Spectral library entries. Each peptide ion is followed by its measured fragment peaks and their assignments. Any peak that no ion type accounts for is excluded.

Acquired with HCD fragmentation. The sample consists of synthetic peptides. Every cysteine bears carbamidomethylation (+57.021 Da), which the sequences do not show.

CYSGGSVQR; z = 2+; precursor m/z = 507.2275
133.043 12 a1
136.076 7 immonium Y
175.119 8 y1
286.152 3 y2-NH3
296.106 81 a2
303.176 4 y2
306.091 2 b2-H2O
324.101 12 b2
336.674 2 y7-H2O 2+
393.123 2 b3-H2O
402.246 4 y3
411.133 12 b3
418.210 1 y8-H2O 2+
498.220 9 p-H2O 2+
546.300 12 y5
603.321 42 y6
672.344 6 y7-H2O
673.329 4 y7-NH3
690.353 100 y7
853.417 11 y8
Probability: 99%

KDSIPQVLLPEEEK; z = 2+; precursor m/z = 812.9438
129.102 35 y1-H2O
130.087 12 y1-NH3
147.113 19 y1
226.119 52 b2-H2O
227.102 18 b2-NH3
244.129 34 b2
258.145 12 y2-H2O
276.155 6 y2
313.151 6 b3-H2O
314.135 9 b3-NH3
325.187 45 internal PQV
331.162 11 b3
356.146 18 internal PEE
387.188 14 y3-H2O
405.199 10 y3
416.250 29 a4
426.235 11 b4-H2O
427.218 13 b4-NH3
438.271 40 internal IPQV
444.245 10 b4
485.188 17 internal PEEE
534.241 5 y4
551.357 17 internal PQVLL
613.283 10 y5-H2O
631.294 100 y5
744.378 18 y6
768.428 4 b7
857.459 10 y7
881.518 5 b8
956.534 6 y8
1181.643 22 y10
Probability: 99%